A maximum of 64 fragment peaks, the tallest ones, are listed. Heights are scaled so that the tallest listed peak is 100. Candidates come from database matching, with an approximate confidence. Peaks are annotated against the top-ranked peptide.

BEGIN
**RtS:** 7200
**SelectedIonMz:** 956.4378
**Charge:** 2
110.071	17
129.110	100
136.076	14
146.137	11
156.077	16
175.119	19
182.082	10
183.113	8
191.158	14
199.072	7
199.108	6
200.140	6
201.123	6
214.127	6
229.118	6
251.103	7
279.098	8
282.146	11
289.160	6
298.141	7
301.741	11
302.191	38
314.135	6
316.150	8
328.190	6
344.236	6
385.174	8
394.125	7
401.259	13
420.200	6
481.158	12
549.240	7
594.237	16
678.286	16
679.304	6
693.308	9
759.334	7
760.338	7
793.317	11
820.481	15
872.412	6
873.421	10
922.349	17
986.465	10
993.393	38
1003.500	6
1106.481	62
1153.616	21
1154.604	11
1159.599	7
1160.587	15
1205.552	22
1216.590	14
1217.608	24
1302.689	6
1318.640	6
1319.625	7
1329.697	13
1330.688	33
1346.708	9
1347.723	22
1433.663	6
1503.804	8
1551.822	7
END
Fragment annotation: y1 at 175.119, y2 at 289.160, y3 at 420.200, y4 at 549.240, y5 at 678.286, y6 at 793.317, y7 at 922.349, y8 at 993.393, y9 at 1106.481, y10 at 1205.552, y11 at 1318.640, y12 at 1433.663, b2 at 201.123, b3 at 316.150, b5 at 594.237, b2-H2O at 183.113, b3-H2O at 298.141, b11-H2O at 1216.590, int(DYD) at 394.125, int(SDYD) at 481.158, imm Y at 136.076
Match: LSDYDLVLAEDEEMNR (prob. 0.99)
PTMs: none
Monoisotopic mass: 1910.8568 Da
Bond coverage: 14 of 15
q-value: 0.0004
Measured neutral mass: 1910.861 Da
Cleavage: one end was not made by the enzyme
Order not fixed by the main ion series: L1-S2

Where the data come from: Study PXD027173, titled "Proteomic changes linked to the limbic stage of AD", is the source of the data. The sample derives from Homo sapiens. Experimental condition: material: brain tissue, entorhinal cortex; clinical group: Alzheimer's disease (Braak stage III-IV); extract: NAS-d3 chemical acetylation, unenriched peptides (global proteome and acetylome). The digest was prepared with trypsin. Precursors were fragmented using HCD; instrument: Q Exactive HF.